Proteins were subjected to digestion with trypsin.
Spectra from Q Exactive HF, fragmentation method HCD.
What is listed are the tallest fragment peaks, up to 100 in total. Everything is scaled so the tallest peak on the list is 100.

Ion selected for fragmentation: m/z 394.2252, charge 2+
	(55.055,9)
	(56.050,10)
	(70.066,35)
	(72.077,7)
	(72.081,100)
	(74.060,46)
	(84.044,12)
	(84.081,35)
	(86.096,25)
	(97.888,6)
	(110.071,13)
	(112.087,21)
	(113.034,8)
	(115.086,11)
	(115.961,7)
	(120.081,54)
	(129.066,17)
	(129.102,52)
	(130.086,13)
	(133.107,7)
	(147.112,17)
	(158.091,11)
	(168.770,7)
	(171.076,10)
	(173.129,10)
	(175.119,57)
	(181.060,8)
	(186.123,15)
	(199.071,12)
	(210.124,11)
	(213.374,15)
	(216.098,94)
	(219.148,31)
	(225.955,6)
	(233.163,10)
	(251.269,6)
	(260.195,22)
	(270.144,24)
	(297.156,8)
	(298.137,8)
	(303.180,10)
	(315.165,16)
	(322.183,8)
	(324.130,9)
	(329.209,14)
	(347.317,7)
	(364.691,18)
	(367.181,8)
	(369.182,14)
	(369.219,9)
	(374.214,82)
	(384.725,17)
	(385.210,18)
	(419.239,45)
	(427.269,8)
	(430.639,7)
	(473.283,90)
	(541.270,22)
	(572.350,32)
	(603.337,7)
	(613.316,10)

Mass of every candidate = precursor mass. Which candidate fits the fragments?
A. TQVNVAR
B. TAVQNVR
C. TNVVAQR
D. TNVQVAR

Best fit: C
For the b and y ions, the match counts are 1 for A, 1 for B, 7 for C and 5 for D.

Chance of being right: 99%
Fragment annotation: 175.119 = y1, 303.180 = y2, 374.214 = y3, 473.283 = y4, 572.350 = y5, 216.098 = b2, 315.165 = b3, 158.091 = y1-NH3, 199.071 = b2-NH3, 297.156 = b3-H2O, 298.137 = b3-NH3, 74.060 = a1, 72.081 = imm. V, 84.044 = imm. Q-NH3, 112.087 = imm. R-NH3